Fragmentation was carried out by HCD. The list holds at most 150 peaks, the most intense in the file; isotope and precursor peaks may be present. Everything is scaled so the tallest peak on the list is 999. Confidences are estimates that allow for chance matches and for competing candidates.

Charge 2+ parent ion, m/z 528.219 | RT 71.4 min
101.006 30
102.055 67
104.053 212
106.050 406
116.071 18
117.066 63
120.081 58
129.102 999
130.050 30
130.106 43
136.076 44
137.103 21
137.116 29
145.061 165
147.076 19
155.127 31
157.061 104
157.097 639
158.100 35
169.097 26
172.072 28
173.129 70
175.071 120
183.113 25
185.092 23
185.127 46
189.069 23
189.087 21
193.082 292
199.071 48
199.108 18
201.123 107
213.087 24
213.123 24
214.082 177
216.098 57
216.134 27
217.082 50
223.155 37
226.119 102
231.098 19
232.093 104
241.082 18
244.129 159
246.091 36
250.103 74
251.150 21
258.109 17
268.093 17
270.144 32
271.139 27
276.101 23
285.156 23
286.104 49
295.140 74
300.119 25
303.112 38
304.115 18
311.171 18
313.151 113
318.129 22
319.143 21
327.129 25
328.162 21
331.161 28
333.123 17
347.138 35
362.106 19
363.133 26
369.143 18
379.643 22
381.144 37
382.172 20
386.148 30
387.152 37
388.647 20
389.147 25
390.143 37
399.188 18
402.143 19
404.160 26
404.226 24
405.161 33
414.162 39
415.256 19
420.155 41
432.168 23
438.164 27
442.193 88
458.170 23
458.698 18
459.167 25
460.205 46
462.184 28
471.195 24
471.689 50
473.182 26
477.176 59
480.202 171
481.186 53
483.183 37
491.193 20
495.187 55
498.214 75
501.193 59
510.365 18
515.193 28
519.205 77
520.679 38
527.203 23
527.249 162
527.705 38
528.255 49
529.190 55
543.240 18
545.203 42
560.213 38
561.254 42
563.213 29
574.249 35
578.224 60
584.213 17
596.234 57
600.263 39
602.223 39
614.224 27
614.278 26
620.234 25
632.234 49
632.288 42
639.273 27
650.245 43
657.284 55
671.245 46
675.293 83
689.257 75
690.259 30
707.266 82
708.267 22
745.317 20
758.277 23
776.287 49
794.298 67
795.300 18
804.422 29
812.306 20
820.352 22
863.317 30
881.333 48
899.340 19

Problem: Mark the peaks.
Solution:
y1 +S	106.050
y2 +S	193.082
y3 +G	250.103
y4 +M	381.144
y5 +G	438.164
y6 +G	495.187
y7 +T	596.234
y9 +SE	812.306
y10 +S	899.340
b1 +(+43.01)-L	157.097
b2 +S	244.129
b3 +S	331.161
b4 +E	460.205
b5 +T	561.254
b7 +GG	675.293
y2-H2O	175.071
y3-H2O	232.093
y4-H2O	363.133
y5-H2O	420.155
y6-H2O	477.176
y7-H2O	578.224
y8-H2O	707.266
y9-H2O	794.298
y10-H2O	881.333
b2-H2O	226.119
b3-H2O	313.151
b4-H2O	442.193
b5-H2O	543.240
b6-H2O	600.263
b7-H2O	657.284
a1	129.102
a2	216.134
int GS-CO	117.066
int GS	145.061
int GM	189.069
int SE-CO	189.087
int SE-H2O	199.071
int ET-H2O	213.087
int TGG	216.098
int SE	217.082
int ET	231.098
int GGM	246.091
int MGS	276.101
int SSE-H2O	286.104
int SET-H2O	300.119
int GGMG	303.112
int SSE	304.115
int SET	318.129
int GMGS	333.123
int TGGM	347.138
int SSET	405.161
immonium E	102.055
immonium M	104.053
a1 M+1	130.106
b1 M+1	158.100
y8-H2O M+1	708.267
y9-H2O M+1	795.300

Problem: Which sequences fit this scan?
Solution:
1. (+43.01)-LSSETGGMGSS (confidence 0.99)

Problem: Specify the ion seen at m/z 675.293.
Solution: The ion observed at m/z 675.293 is b7. It represents the first 7 residues (LSSETGG), charge 1+.

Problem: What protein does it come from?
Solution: Poly(rC)-binding protein 2 (PCBP2, Q15366), residues 355 to 365.

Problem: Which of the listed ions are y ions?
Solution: y1, y2, y3, y4, y5, y6, y7, y9 and y10.

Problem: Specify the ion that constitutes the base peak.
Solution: At m/z 129.102: a1, corresponding to the first residue (L), charge 1+, minus CO.